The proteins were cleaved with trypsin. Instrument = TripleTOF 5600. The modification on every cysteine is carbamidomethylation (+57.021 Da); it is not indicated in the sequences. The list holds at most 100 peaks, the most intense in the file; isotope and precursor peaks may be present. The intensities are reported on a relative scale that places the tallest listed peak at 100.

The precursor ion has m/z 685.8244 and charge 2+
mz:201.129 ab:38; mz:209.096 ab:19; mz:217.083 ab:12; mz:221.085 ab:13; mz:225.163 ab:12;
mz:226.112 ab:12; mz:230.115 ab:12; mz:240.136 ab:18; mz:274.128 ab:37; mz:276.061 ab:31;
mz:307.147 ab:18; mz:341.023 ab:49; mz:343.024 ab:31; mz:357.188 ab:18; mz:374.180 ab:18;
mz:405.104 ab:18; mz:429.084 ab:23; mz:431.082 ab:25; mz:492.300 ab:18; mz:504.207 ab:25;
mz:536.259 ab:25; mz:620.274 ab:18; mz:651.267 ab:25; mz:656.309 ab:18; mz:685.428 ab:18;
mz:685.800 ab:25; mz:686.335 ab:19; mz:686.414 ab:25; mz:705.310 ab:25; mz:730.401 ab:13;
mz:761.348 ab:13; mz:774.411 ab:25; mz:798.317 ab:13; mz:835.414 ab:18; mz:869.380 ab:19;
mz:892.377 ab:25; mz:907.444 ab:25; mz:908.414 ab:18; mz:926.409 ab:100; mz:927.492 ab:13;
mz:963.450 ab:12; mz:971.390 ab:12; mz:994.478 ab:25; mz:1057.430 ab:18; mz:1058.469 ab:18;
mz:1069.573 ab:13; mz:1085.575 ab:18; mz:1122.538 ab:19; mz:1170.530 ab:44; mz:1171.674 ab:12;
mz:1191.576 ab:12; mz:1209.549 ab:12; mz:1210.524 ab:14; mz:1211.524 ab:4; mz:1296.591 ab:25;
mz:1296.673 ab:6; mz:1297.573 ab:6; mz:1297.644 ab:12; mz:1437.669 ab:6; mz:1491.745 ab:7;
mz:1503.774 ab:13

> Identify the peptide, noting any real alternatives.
{"TVLMGFADTQCK": 0.99}

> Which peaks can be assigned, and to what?
y8 at 926.409 | y10 at 1170.530 | y4 at 536.259 | y5 at 651.267 | y7 at 869.380 | y2 at 307.147 | b8 at 835.414 | y8-H2O at 908.414 | y9 at 1057.430

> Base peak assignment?
Ion y8 is the peak at m/z 926.409: the last 8 residues (GFADTQCK), charge 1+.